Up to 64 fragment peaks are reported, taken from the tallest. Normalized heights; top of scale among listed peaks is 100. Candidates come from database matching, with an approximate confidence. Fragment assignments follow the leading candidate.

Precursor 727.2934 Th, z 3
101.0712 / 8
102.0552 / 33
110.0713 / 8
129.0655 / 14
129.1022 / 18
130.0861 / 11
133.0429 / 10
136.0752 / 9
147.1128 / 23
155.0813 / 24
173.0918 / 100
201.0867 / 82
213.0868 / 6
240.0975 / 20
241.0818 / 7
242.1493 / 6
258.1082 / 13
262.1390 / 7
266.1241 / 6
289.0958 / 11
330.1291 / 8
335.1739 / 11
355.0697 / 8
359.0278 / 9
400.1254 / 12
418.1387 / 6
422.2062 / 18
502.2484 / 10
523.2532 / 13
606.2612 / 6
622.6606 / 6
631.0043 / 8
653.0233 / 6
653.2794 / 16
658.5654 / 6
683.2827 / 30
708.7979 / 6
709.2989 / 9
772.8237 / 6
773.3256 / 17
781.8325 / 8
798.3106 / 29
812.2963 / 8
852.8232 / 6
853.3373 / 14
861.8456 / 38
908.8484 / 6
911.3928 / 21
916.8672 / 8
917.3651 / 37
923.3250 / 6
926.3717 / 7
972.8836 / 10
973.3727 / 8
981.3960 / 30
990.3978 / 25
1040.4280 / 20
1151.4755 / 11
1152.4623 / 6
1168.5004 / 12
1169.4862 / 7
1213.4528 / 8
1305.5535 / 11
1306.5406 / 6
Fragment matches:
- a2, 173.0918
- b2, 201.0867
- y14++, 861.8456
- y15-NH3++, 917.3651
- immonium E, 102.0552
- y16-H2O++, 981.3960
- y6, 683.2827
- y7, 798.3106
- y16++, 990.3978
- y1, 147.1128
- y8, 911.3928
- internal EQ-H2O, 240.0975
- y9, 1040.4280
- y1-H2O, 129.1022
- y4, 422.2062
- y11++, 653.2794
- y14-NH3++, 853.3373
- internal EQ, 258.1082
- y5, 523.2532
- internal EQC[+57.0215]-H2O, 400.1254
- y10, 1168.5004
- y11, 1305.5535
- y1-NH3, 130.0861
- y3, 335.1739
- internal QC[+57.0215], 289.0958
- y10-NH3, 1151.4755
- immonium C(cam), 133.0429
- y12-H2O++ iso1, 709.2989
- y15-H2O++, 916.8672
- immonium H, 110.0713
- y13++, 781.8325
- immonium Q, 101.0712
- b3, 330.1291
- internal EQC[+57.0215], 418.1387
- y13-H2O++, 772.8237
- y12-H2O++, 708.7979
- internal HQ, 266.1241
Possible peptides:
* AEEQC[+57.0215]QEHQELDC[+57.0215]TSGMK (almost certain)
Mods: carbamidomethylation on C5 and carbamidomethylation on C13
Formula: C84H134N26O36S3
Mass error: -1.5 ppm
Explained intensity: 77%
Source protein: A-kinase anchor protein 4 (AKAP4, Q5JQC9)
Neutral mass: 2178.858 Da
Order not fixed by the main ion series: A1-E2, Q6-E7, G16-M17

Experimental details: Biological source: Homo sapiens. Recorded for this sample: material: ejaculated spermatozoa. Proteins were proteolysed with trypsin. How were the ions fragmented? By HCD.